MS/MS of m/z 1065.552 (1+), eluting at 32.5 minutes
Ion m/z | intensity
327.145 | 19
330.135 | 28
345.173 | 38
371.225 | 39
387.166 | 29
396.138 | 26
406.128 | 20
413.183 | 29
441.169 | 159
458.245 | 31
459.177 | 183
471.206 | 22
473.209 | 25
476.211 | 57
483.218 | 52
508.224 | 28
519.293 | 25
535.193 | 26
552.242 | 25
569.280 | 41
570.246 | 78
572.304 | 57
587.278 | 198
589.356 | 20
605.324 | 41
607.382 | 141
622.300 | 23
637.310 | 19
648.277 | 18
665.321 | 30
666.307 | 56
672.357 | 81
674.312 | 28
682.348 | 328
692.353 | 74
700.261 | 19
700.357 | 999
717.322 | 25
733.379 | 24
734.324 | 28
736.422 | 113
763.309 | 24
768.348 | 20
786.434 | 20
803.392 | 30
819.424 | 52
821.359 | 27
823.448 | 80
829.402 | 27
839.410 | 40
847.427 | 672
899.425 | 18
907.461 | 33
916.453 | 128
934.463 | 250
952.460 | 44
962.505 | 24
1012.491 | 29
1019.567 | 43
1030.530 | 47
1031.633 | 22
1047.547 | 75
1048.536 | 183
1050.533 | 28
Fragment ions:
y5+: 607.38
y6+ +E: 736.42
y7+ +S: 823.45
b3+ +NQS: 330.14
b4+ +E: 459.18
b5+ +K: 587.28
b6+ +I: 700.36
b7+ +F: 847.43
b8+ +S: 934.46
y5-H2O+: 589.36
b4-H2O+: 441.17
b5-H2O+: 569.28
b5-NH3+: 570.25
b6-H2O+: 682.35
b7-H2O+: 829.40
b8-H2O+: 916.45
a6+: 672.36
a7+: 819.42
precursor-H2O+: 1047.55
precursor-NH3+: 1048.54
SEK internal: 345.17
EKI internal: 371.23
Match: NQSEKIFSL (99%)
Modified residues: none
Bonds covered: 7 of 8
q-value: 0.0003
From protein: Zinc finger protein 426 (ZNF426, Q9BUY5)
Taxon: Homo sapiens
Order taken from the database: N1-Q2

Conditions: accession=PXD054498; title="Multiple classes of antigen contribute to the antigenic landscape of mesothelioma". The biological material was derived from Homo sapiens. Sample details: material: pleural effusion cells; clinical group: epithelioid malignant pleural mesothelioma; extract: HLA class I peptides (W6/32 immunoprecipitation). The workflow contained no protease digestion step. The mass spectrometer used for acquisition was Bruker Daltonics timsTOF series.